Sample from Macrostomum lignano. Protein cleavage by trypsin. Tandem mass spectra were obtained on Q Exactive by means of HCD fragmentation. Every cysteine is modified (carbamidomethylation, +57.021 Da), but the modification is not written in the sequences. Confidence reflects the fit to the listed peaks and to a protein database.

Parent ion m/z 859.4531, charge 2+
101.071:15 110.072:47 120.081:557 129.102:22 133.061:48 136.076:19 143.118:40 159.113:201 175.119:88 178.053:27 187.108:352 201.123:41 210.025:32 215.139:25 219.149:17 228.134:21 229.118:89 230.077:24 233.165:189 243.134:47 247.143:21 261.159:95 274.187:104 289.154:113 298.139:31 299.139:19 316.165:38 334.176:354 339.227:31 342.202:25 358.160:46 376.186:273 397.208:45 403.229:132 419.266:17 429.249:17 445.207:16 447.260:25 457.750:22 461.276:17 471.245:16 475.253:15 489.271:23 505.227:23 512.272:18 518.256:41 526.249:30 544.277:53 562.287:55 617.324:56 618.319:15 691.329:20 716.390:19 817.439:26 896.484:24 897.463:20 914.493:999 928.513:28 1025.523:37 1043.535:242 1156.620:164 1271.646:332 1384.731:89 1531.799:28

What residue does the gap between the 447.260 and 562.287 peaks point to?
Subtraction gives 115.027, which matches the residue mass of aspartate (D) (115.027).

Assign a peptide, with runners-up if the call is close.
SVFIDLEPTVVDEVR [0.99]

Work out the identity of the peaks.
- 120.081: Imm-F
- 159.113: a2
- 175.119: y1
- 187.108: b2
- 201.123: internal-TV
- 215.139: internal-LE-CO
- 219.149: internal-VF-CO
- 229.118: internal-ID
- 233.165: internal-FI-CO
- 243.134: internal-LE
- 247.143: internal-VF
- 261.159: internal-FI
- 274.187: y2
- 316.165: b3-H2O
- 334.176: b3
- 342.202: internal-IDL
- 358.160: internal-DLE
- 376.186: internal-FID
- 403.229: y3
- 419.266: a4
- 429.249: b4-H2O
- 447.260: b4
- 457.750: y8²⁺
- 471.245: internal-IDLE
- 475.253: internal-VFID
- 489.271: internal-FIDL
- 512.272: internal-PTVVD
- 518.256: y4
- 544.277: b5-H2O
- 562.287: b5
- 617.324: y5
- 716.390: y6
- 817.439: y7
- 896.484: y8-H2O
- 897.463: y8-NH3
- 914.493: y8
- 1025.523: y9-H2O
- 1043.535: y9
- 1156.620: y10
- 1271.646: y11
- 1384.731: y12
- 1531.799: y13

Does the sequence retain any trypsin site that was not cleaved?
None.